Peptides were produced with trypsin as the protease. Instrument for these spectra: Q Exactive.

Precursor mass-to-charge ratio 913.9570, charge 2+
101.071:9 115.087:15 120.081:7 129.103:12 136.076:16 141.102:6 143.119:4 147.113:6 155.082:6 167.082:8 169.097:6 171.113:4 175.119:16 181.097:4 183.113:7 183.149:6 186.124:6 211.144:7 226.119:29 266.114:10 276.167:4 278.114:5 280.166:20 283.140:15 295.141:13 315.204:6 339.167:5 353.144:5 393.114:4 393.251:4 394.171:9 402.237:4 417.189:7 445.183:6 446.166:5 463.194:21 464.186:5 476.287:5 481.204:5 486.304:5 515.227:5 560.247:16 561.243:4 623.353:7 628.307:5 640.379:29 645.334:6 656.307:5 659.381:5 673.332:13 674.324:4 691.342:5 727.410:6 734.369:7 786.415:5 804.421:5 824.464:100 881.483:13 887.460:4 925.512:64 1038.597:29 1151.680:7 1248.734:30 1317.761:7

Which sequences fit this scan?
EGPQS[Phospho]PLLTPSPGPLTR, high

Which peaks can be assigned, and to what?
175.119 (y1) | 276.167 (y2) | 486.304 (y4) | 640.379 (y6) | 727.410 (y7) | 824.464 (y8) | 925.512 (y9) | 1038.597 (y10) | 1151.680 (y11) | 1248.734 (y12) | 623.353 (y6-NH3) | 1317.761 (y13-H3PO4) | 659.381 (y13-H3PO4++) | 266.114 (b3-H2O) | 394.171 (b4-H2O) | 481.204 (b5-H3PO4) | 691.342 (b7-H3PO4) | 804.421 (b8-H3PO4) | 155.082 (internal GP) | 183.149 (internal PL-CO) | 211.144 (internal PL) | 226.119 (internal PQ) | 283.140 (internal GPQ) | 339.167 (internal PSPG) | 101.071 (immonium Q)

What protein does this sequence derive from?
UDP-glucose 6-dehydrogenase (NCU08228, Q7S3L5), residues 15 to 31.

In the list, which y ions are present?
y1, y2, y4, y6, y7, y8, y9, y10, y11 and y12.

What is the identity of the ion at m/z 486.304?
Assignment for m/z 486.304: y4, i.e. the last 4 residues (PLTR), charge 1+.